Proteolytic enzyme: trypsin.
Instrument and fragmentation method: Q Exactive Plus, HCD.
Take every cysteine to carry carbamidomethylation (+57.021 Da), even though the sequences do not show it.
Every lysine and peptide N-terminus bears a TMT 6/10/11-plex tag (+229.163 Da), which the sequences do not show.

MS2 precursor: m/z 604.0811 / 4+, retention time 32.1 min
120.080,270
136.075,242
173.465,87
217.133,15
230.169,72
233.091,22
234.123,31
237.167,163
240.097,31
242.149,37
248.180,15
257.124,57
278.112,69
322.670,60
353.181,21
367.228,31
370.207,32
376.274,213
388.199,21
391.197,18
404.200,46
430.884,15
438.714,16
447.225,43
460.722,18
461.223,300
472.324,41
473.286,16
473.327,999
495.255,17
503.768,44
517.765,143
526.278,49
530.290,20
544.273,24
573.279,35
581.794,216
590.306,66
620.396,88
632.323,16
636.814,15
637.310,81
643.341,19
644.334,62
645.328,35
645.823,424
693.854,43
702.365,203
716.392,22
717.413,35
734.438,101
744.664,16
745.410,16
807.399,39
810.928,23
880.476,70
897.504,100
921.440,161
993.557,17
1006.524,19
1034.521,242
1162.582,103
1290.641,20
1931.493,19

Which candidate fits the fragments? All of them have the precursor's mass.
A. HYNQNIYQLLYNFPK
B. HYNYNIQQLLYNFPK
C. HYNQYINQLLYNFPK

B.

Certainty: 99%
Assignments:
y2: 473.327
b8++: 645.823
b5++: 461.223
imm. F: 120.080
imm. Y: 136.075
b6: 1034.521
b7++: 581.794
y1: 376.274
b9++: 702.365
y2++: 237.167
b5: 921.440
b6++: 517.765
b7: 1162.582
y4: 734.438
y5: 897.504
y3: 620.396
b8-NH3++: 637.310
tag ion: 230.169
y5-NH3: 880.476
YN internal: 278.112
b3: 644.334
b3++: 322.670
QQ internal: 257.124
b4++: 404.200
b9-NH3++: 693.854
b4: 807.399
IQ internal: 242.149
y4-NH3: 717.413
b7-NH3++: 573.279
IQQ internal: 370.207
b1: 367.228
b2: 530.290
b8: 1290.641
a6: 1006.524
YNI internal: 391.197
y6-NH3: 993.557
b8-H2O++: 636.814